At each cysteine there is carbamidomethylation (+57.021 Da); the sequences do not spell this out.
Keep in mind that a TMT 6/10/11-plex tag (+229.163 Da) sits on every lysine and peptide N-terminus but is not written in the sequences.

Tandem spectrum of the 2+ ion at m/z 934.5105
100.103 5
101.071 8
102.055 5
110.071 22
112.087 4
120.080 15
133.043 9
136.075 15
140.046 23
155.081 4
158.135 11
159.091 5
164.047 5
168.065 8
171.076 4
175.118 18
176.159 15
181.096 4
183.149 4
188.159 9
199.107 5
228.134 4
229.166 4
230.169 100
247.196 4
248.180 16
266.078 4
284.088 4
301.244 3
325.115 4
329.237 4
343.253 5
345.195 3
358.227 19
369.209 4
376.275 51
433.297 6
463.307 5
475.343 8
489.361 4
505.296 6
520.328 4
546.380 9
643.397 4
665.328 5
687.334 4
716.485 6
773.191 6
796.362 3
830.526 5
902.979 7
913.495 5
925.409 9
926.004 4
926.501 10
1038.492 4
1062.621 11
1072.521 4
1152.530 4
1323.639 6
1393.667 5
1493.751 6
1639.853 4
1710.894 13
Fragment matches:
| m/z | ion |
|---|---|
| 376.275 | y1 +K |
| 475.343 | y2 +V |
| 546.380 | y3 +A |
| 716.485 | y5 +GL |
| 830.526 | y6 +N |
| 358.227 | b1 +Q |
| 505.296 | b2 +F |
| 665.328 | b3 +C |
| 796.362 | b4 +M |
| 925.409 | b5 +E |
| 1038.492 | b6 +L |
| 1152.530 | b7 +N |
| 1393.667 | b10 +GLA |
| 1493.751 | y11-NH3 |
| 926.004 | parent-NH3(2+) |
| 101.071 | immonium Q |
| 102.055 | immonium E |
| 120.080 | immonium F |
| 133.043 | immonium C(cam) |
| 230.169 | cleaved tag |
Best candidate: QFCMELNGLAVK (0.99)
Molecular formula: C77[13C]8H140N18[15N]2O22S2
Monoisotopic mass: 1867.0102 Da
Precursor mass error: -2.0 ppm
Bond coverage: 10 of 11
Protein: MOB-like protein phocein (NEMVEDRAFT_v1g116750, A7SFW7)
Organism: Nematostella vectensis
Precursor neutral mass: 1867.006 Da
Order not shown by the fragments: G8-L9

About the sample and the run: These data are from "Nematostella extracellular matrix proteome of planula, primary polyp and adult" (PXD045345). The sample was obtained from Nematostella vectensis. Recorded for this sample: material: decellularized mesoglea (extracellular matrix). The digest was prepared with trypsin. Instrument: Q Exactive.